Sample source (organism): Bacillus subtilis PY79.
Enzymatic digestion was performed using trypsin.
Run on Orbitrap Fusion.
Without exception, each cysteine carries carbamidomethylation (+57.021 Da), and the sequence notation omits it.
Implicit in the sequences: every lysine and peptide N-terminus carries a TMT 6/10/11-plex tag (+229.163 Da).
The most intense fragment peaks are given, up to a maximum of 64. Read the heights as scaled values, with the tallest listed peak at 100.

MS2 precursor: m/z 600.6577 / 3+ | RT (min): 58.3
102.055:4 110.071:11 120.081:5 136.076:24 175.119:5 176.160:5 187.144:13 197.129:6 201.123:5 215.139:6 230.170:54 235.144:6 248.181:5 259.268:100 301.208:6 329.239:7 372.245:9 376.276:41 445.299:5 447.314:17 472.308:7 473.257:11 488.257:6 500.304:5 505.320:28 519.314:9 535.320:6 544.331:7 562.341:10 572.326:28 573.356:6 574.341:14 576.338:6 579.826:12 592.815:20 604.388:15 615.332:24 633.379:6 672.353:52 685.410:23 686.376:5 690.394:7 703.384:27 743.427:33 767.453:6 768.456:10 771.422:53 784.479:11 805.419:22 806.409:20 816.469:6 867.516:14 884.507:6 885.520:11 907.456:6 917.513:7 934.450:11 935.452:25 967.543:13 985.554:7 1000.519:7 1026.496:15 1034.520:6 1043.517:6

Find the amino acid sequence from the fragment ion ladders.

The precursor ion at m/z 600.6577 carries charge 3+, so its neutral mass is 1798.951 Da.

y series (read from the C-terminus; start 19.018, water plus a proton):
y1 376.276: +357.258 = K(+229.16)
y2 505.320: +129.044 = E
y3 604.388: +99.068 = V
y4 767.453: +163.065 = Y
Last y ion to MH+: 1032.51 = residues left unassigned

b series | from N-terminus | start H+ (1.007):
b1 301.208: +300.201 = A with the terminal +229.16
b2 372.245: +71.037 = A
b3 519.314: +147.069 = F
b4 576.338: +57.024 = G
b(n) 934.450: +358.112 = residues left unassigned

Joining the ladders at b 934.450 and y 767.453: 99.06 = V

Combined: AAFG{358.112}VYVEK. These steps give only the mass of each gap.

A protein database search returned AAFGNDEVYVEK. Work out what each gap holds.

NDE accounts for the 358.112 gap (calc. 358.112).
Whole peptide: calculated 1798.951 Da, measured 1798.951.

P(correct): 99%
Assignments:
* 376.276 = y1
* 505.320 = y2
* 604.388 = y3
* 767.453 = y4
* 301.208 = b1
* 372.245 = b2
* 519.314 = b3
* 576.338 = b4
* 934.450 = b7
* 102.055 = Imm-E
* 120.081 = Imm-F
* 136.076 = Imm-Y
* 230.170 = whole tag